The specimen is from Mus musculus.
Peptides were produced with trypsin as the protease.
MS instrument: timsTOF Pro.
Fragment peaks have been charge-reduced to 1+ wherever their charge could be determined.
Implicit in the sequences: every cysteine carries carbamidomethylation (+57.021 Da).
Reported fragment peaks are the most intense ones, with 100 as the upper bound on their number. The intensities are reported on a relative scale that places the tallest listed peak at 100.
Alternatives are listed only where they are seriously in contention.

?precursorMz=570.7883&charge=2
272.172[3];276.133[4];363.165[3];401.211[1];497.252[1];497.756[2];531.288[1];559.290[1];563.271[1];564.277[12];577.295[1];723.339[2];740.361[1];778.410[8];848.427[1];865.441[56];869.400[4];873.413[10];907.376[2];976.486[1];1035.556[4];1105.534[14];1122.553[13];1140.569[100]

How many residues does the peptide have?
It has 8 residues.

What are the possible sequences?
FQSK(hib)YEPR
Certainty: strong, 90%

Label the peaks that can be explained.
1140.569	parent
865.441	y6
564.277	y4
778.410	y5
869.400	b6
276.133	b2
272.172	y2
363.165	b3
723.339	b5-NH3
497.756	y7^2 isotope
497.252	y7^2
740.361	b5
401.211	y3
577.295	b4
559.290	b4-H2O

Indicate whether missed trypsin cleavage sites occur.
Missed sites: 0.

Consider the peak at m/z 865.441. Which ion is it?
You are looking at y6 at m/z 865.441, which corresponds to the last 6 residues (SKYEPR), charge 1+.

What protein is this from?
Protein disulfide-isomerase A4 (Pdia4, P08003), residues 356 to 363.